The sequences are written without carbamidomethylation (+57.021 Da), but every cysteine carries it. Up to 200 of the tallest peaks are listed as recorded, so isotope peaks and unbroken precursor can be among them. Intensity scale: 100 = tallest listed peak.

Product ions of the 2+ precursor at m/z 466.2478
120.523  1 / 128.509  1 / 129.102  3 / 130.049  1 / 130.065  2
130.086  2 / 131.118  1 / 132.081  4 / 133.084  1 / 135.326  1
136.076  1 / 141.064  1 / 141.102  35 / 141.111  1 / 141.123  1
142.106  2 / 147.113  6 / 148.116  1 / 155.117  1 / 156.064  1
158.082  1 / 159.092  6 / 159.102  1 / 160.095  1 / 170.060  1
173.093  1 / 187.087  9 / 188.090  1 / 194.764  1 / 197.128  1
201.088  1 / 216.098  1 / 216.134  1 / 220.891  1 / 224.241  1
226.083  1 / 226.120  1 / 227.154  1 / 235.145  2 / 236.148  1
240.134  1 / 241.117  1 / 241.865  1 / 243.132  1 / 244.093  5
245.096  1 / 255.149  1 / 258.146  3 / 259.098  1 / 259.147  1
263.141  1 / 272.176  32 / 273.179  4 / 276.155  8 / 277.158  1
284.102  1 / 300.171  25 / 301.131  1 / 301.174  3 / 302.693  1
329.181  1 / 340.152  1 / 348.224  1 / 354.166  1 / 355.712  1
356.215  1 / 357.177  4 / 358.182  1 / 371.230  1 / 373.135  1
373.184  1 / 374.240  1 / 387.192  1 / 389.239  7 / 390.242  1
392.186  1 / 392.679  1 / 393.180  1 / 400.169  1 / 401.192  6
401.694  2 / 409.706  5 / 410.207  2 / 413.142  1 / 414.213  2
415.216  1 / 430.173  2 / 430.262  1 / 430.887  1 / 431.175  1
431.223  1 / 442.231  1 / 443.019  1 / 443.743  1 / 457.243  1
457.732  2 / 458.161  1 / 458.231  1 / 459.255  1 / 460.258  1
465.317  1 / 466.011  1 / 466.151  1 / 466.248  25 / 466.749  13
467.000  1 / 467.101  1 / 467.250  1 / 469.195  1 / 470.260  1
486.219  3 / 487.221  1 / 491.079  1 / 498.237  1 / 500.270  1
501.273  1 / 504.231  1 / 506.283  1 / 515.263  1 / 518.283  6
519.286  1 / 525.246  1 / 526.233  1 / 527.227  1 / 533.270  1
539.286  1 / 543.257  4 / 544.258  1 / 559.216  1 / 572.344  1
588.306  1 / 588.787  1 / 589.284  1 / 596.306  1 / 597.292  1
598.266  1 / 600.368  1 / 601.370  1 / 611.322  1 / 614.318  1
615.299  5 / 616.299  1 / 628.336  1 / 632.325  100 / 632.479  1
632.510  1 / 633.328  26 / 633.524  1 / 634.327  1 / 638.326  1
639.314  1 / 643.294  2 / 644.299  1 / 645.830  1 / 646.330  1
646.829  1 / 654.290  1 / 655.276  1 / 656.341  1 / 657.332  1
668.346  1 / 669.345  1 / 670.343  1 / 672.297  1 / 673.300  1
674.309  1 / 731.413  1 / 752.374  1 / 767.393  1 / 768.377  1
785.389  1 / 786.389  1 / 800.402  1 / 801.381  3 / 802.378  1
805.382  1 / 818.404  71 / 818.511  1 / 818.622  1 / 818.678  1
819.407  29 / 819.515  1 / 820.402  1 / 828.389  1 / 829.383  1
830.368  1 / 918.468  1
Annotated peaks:
y1 +K: 147.113
y2 +E: 276.155
y3 +I: 389.239
y4 +E: 518.283
y5 +N: 632.325
y6 +W: 818.404
y6(2+): 409.706
b2 +LW: 300.171
b3 +N: 414.213
b4 +E: 543.257
b5 +I: 656.341
b6 +E: 785.389
y1-18: 129.102
y1-17: 130.086
y2-18: 258.146
y3-18: 371.230
y4-18: 500.270
y5-18: 614.318
y5-17: 615.299
y6-17: 801.381
y6-17(2+): 401.192
b4-18: 525.246
b4-17: 526.233
b5-18: 638.326
b5-17: 639.314
a2: 272.176
a4: 515.263
precursor-18(2+): 457.243
precursor-17(2+): 457.732
precursor(2+): 466.248
internal NE-28: 216.098
internal NE-18: 226.083
internal EI: 243.132
internal NE: 244.093
internal WN: 301.131
internal NEI: 357.177
internal WNE: 430.173
internal NEIE: 486.219
Imm-W: 159.092
y1 13C: 148.116
Imm-W 13C: 160.095
internal NE 13C: 245.096
y2-18 13C: 259.147
a2 13C: 273.179
y2 13C: 277.158
b2 13C: 301.174
internal NEI 13C: 358.182
y3 13C: 390.242
y6-17(2+) 13C: 401.694
y6(2+) 13C: 410.207
b3 13C: 415.216
internal WNE 13C: 431.175
precursor-17(2+) 13C: 458.231
precursor(2+) 13C: 466.749
precursor(2+) 13C2: 467.250
internal NEIE 13C: 487.221
y4-18 13C: 501.273
y4 13C: 519.286
b4 13C: 544.258
y5-17 13C: 616.299
y5 13C: 633.328
y5 13C2: 634.327
b6 13C: 786.389
y6-17 13C: 802.378
Candidate sequences:
  LWNEIEK 0.99
Modified residues: none; Chemical formula: C43H66N10O13; Calculated monoisotopic mass: 930.4811 Da; Error: -0.0 ppm; Bonds covered: 6 of 6; Protein: Pre-mRNA-splicing factor cwf11 (cwf11, O94508); Location: 1229-1235

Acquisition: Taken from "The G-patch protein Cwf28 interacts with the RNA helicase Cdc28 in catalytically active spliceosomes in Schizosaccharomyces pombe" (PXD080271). Organism(s): Schizosaccharomyces pombe. The study asks which proteins associate with the essential fission yeast G-patch protein Cwf28, to place it within the spliceosome. Native Cwf28-containing complexes were isolated by tandem affinity purification from a TAP-tagged strain and identified by LC-MS/MS. Two biological replicates were each measured in technical duplicate, with no control pulldown. The sample: strain: h- cwf28-TAP::KanMX4; genotype: Cwf28 C-terminally TAP-tagged; material: tandem affinity purification eluate from cells; treatment: bait: Cwf28-TAP; medium: YE + 5S, 32 °C; extract: tandem affinity purification, tryptic digest. Proteolysis was carried out with trypsin. MS2 spectra: HCD, acquired on LTQ Orbitrap Elite.